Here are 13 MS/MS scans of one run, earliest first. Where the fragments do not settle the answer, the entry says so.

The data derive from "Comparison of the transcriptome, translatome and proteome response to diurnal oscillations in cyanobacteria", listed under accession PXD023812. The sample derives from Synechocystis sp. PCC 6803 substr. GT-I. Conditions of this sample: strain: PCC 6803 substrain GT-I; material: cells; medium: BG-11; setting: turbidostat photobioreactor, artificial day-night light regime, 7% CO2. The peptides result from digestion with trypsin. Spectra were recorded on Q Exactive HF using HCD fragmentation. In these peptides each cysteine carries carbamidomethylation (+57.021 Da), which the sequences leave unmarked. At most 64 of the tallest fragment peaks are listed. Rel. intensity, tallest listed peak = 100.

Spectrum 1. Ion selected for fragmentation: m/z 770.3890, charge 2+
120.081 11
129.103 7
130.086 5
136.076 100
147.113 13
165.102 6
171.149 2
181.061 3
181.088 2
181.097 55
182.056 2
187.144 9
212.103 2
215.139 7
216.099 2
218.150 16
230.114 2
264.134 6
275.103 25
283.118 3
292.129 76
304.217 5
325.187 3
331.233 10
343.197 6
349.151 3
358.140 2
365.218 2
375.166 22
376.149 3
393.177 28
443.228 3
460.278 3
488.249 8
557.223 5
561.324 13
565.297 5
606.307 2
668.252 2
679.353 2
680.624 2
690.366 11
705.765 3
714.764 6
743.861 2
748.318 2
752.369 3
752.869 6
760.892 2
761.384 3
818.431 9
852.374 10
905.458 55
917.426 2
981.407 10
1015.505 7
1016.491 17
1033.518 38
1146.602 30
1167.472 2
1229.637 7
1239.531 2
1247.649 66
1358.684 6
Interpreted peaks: no assignments
Sequence: unknown
Precursor neutral mass: 1538.763 Da

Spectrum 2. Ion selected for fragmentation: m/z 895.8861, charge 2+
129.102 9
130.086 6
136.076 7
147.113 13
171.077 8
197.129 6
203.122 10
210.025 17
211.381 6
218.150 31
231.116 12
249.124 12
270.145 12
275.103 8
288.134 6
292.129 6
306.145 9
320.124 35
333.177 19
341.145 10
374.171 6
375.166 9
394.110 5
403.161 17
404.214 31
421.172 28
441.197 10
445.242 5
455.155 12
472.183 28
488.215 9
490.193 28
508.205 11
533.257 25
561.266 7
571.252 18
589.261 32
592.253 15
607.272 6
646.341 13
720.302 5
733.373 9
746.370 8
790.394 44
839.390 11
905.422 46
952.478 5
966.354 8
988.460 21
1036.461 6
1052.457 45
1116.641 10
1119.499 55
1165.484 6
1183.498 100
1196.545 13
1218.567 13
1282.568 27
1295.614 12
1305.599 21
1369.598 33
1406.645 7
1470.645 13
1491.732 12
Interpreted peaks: no assignments
Sequence: none found
Precursor neutral mass: 1789.758 Da

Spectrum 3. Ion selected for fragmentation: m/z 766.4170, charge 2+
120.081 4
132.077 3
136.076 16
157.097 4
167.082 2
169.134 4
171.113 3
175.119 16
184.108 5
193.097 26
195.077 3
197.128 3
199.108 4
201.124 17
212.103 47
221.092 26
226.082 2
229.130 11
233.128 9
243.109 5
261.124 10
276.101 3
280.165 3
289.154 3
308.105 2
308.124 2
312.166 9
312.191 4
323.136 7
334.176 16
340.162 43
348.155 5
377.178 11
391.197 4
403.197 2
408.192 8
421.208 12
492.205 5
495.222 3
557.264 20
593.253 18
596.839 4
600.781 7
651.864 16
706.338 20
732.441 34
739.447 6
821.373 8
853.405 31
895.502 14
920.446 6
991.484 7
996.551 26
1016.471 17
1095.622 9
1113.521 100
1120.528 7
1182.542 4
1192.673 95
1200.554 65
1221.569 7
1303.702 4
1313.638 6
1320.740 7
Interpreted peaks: no assignments
Sequence: none found
Precursor neutral mass: 1530.819 Da
Some peaks fit a peptide that may have been co-isolated: GYISPYFITDSDR [z=2] - y1 175.12, b2 221.09, b3 334.18, y3 377.18, b4 421.21, y4 492.21, y5 593.25, y6 706.34, y7 853.41, y8 1016.47, y9 1113.52, y10 1200.55, y11 1313.64

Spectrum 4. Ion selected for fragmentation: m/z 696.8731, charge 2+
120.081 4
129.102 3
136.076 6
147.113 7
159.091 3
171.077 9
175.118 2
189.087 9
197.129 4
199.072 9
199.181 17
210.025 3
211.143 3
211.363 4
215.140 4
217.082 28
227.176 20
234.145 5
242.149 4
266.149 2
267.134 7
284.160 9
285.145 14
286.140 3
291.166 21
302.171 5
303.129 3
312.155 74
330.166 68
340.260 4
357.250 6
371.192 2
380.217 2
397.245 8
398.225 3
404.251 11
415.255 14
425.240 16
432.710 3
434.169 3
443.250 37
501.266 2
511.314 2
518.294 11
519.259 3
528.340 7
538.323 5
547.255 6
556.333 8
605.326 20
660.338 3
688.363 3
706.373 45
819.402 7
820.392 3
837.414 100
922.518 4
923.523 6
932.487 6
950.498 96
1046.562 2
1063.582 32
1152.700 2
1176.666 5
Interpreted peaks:
y1-18	129.10
imm. Y	136.08
y1	147.11
a2	189.09
b2-18	199.07
b2	217.08
y2	234.15
y3	291.17
y4-17	371.19
y7	688.36
y11	1176.67
Sequence: TDYVLLGDKPGSK, 0.30
Precursor neutral mass: 1391.732 Da

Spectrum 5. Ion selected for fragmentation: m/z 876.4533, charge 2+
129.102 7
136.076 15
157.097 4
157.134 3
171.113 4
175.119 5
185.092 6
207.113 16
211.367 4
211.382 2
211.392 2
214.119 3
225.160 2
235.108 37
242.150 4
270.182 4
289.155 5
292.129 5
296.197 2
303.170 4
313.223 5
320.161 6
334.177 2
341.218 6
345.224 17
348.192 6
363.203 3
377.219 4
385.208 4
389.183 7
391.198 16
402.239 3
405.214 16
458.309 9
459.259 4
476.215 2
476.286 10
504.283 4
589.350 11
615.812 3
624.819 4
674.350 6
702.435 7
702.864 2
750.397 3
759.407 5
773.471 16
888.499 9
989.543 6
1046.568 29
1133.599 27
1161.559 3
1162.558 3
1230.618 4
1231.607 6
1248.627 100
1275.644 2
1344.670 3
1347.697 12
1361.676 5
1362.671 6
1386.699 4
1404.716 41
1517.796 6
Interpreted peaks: no assignments
Sequence: unknown
Precursor neutral mass: 1750.892 Da

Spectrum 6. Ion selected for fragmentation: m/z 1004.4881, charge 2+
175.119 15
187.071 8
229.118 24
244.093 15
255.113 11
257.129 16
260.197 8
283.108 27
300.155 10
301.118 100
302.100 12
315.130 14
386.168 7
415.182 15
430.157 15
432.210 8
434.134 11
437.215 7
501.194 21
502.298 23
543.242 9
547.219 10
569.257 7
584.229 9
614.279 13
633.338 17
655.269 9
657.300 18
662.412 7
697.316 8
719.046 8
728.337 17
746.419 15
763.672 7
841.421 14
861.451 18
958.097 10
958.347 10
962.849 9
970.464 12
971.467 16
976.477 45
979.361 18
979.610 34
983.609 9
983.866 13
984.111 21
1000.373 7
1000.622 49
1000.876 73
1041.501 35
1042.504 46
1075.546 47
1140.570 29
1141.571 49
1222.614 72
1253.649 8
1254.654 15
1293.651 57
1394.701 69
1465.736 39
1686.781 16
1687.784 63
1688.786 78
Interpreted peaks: no assignments
Sequence: unidentified
Precursor neutral mass: 2006.962 Da

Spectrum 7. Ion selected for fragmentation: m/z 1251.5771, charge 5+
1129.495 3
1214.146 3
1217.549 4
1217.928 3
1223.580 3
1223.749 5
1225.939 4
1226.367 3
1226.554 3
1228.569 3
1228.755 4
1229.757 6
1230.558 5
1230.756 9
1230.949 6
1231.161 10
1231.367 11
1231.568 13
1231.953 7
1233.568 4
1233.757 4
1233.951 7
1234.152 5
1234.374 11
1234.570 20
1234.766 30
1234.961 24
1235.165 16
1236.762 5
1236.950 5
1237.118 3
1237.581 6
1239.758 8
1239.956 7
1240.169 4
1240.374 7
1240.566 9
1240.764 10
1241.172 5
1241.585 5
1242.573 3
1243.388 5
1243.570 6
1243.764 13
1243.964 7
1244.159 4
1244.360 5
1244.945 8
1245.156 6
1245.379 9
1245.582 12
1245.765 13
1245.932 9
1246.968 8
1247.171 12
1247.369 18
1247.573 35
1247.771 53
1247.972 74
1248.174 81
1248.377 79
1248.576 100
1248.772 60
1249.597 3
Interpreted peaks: no assignments
Sequence: no confident match
Precursor neutral mass: 6252.849 Da

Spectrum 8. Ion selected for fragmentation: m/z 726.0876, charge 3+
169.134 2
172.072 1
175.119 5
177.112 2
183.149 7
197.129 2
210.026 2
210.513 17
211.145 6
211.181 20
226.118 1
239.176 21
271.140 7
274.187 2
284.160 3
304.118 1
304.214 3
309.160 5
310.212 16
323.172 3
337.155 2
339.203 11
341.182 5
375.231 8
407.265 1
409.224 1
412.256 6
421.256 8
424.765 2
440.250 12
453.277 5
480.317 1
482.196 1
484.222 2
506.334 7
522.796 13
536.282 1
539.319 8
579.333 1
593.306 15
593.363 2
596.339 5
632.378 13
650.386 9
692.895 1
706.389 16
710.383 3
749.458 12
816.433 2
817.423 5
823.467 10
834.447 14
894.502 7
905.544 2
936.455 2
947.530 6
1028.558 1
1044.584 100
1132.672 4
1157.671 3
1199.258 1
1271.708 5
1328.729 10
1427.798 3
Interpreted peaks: no assignments
Sequence: unknown
Precursor neutral mass: 2175.241 Da

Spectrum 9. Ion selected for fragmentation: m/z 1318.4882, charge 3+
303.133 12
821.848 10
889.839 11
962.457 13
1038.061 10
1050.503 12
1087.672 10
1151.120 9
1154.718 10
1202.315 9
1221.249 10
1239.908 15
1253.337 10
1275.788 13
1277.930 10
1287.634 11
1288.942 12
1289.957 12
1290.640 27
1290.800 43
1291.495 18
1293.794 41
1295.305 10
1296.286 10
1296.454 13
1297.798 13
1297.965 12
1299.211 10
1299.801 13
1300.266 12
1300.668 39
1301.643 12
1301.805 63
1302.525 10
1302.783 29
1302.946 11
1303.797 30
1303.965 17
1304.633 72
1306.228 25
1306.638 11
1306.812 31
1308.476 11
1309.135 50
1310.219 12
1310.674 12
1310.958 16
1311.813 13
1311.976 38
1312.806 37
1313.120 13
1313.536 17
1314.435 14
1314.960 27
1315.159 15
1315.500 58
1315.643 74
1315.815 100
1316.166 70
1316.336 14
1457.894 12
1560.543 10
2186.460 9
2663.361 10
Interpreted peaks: no assignments
Sequence: no peptide assigned
Precursor neutral mass: 3952.443 Da

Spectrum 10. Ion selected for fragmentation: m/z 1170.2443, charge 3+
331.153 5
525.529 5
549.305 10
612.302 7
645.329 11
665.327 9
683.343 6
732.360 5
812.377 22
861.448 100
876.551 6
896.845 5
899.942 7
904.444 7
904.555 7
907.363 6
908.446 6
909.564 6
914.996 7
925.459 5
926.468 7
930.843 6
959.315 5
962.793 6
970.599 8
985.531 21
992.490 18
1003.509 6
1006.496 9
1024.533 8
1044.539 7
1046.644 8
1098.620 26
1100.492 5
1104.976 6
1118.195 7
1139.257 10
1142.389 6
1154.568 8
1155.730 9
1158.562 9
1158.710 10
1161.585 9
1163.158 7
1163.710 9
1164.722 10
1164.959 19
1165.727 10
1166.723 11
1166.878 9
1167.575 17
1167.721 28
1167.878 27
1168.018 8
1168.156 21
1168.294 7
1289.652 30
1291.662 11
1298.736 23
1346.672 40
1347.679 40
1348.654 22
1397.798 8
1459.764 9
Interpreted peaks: no assignments
Sequence: no peptide assigned
Precursor neutral mass: 3507.711 Da

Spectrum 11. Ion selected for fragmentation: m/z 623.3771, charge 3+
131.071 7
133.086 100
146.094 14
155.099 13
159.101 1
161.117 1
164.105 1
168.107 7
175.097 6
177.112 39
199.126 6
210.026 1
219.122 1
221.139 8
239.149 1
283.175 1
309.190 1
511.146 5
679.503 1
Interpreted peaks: no assignments
Sequence: unassigned
Precursor neutral mass: 1867.109 Da

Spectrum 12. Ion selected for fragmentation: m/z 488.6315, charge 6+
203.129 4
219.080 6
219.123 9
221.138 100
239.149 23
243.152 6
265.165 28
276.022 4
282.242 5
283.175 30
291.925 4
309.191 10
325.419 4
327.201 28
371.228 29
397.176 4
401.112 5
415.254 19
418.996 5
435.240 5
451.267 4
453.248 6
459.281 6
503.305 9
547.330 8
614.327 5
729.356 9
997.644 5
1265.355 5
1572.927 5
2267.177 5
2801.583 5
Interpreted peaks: no assignments
Sequence: none found
Precursor neutral mass: 2925.745 Da

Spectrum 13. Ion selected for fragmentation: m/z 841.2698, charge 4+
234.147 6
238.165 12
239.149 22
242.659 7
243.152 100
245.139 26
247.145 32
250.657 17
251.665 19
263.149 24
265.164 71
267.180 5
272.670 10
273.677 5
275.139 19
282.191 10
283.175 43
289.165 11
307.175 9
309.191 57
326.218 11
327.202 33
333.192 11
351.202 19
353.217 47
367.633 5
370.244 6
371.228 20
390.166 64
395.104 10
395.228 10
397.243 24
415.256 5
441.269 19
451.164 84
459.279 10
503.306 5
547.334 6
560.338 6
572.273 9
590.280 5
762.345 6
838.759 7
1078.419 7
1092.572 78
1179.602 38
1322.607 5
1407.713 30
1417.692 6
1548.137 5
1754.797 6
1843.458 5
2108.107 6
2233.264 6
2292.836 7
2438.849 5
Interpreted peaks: no assignments
Sequence: unassigned
Precursor neutral mass: 3361.050 Da